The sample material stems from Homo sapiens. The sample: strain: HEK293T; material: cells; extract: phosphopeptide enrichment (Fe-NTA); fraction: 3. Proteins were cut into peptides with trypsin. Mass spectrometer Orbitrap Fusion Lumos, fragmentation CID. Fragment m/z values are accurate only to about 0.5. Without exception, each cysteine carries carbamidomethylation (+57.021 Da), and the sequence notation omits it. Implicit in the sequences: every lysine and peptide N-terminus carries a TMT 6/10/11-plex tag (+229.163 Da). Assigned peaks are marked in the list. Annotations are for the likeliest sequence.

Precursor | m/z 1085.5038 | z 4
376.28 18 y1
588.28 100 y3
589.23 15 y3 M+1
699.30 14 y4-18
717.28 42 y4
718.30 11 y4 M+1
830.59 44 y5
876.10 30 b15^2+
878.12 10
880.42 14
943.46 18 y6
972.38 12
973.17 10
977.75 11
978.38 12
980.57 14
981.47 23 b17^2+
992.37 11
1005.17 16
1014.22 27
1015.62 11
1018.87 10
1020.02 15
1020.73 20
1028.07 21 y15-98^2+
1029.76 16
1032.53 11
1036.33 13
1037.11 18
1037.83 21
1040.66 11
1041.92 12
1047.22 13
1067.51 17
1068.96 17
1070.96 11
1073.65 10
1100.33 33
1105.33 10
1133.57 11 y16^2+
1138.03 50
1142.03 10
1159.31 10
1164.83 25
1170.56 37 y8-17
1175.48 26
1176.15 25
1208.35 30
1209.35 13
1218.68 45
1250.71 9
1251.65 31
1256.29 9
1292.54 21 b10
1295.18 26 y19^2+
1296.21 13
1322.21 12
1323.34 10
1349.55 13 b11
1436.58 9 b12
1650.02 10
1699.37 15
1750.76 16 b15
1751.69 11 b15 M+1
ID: M(+15.99)DTGVEVSDIGSQDAPIILS(+79.97)DS(+79.97)EEEEMIILEPDK (prob. 0.85); alternatively none of these (prob. 0.15)
Matched intensity: 39% | Cleavages seen: 11 of 33 | Species: Homo sapiens | Neutral mass: 4337.986 Da | Stretches of unproven order: M1-I10, Q13-A15, P16-I17, L19-I28, P32-D33